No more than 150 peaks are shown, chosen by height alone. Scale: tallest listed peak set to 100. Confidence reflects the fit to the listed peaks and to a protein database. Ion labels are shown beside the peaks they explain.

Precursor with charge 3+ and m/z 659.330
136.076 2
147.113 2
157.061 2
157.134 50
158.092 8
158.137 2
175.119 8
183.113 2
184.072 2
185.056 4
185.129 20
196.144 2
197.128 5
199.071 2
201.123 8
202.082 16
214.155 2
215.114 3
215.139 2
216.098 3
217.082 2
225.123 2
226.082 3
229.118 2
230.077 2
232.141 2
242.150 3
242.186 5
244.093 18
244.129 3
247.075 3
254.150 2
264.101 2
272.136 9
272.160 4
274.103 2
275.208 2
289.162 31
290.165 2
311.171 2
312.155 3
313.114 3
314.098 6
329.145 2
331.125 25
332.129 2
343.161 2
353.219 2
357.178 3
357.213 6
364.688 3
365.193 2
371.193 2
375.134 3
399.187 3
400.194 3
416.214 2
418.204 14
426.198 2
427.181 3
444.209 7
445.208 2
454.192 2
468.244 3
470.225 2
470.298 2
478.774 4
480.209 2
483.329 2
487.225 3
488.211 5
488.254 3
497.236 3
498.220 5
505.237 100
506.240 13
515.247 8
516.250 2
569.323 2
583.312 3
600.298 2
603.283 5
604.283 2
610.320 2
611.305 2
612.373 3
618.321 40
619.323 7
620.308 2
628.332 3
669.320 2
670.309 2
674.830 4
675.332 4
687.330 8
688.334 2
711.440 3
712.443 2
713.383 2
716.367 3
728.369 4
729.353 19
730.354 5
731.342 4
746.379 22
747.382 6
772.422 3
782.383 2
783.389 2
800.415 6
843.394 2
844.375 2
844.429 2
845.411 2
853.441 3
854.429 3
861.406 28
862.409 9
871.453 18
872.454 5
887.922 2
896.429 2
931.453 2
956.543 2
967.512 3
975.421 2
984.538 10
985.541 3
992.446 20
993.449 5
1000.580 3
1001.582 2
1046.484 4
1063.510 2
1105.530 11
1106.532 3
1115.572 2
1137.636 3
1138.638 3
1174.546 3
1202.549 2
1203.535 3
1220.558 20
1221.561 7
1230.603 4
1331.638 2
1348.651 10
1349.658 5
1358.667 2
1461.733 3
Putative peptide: no reliable match

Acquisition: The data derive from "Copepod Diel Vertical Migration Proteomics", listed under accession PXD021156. This one is from Pleuromamma xiphias. Conditions of this sample: material: whole body (single copepod); setting: open ocean, subtropical Atlantic, plankton tow. Protein cleavage by trypsin. Note that the data were acquired on Q Exactive with HCD fragmentation.